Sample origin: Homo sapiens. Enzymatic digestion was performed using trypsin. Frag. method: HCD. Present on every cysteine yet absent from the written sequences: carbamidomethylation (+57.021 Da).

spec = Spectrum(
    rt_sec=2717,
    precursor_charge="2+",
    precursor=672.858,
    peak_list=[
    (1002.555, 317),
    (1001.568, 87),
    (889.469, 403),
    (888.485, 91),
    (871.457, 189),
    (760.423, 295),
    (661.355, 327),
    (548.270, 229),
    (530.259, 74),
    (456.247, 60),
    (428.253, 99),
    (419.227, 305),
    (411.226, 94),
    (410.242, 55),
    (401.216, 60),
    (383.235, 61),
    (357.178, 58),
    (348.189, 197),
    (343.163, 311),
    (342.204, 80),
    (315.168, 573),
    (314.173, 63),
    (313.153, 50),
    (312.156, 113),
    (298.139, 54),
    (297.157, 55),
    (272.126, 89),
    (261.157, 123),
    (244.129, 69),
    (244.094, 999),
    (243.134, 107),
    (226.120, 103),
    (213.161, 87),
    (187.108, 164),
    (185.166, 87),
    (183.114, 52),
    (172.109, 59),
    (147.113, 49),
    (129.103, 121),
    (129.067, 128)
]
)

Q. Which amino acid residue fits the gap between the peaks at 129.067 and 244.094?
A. The difference is 115.027, which corresponds to aspartate (D), residue mass 115.027.

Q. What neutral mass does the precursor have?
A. The calculation (m/z − 1.00728) × 2 returns 1343.701 Da.

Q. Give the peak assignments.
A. 147.113 y1+ +K, 261.157 y2+ +N, 348.189 y3+ +S, 419.227 y4+ +A, 548.270 y5+ +E, 661.355 y6+ +L, 760.423 y7+ +V, 889.469 y8+ +Q(deam), 1002.555 y9+ +I, 129.067 b2+ +AG, 244.094 b3+ +D, 343.163 b4+ +V, 456.247 b5+ +I, 129.103 y1-H2O+, 244.129 y2-NH3+, 401.216 y4-H2O+, 530.259 y5-H2O+, 871.457 y8-H2O+, 315.168 a4+, 428.253 a5+, 185.166 internal-VI-CO, 213.161 internal-VI, 243.134 internal-IQ(deam), 272.126 internal-GDV, 314.173 internal-LEA, 342.204 internal-VIQ(deam)

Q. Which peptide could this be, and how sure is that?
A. {"AGDVIQ(deam)VLEASNK": 0.95}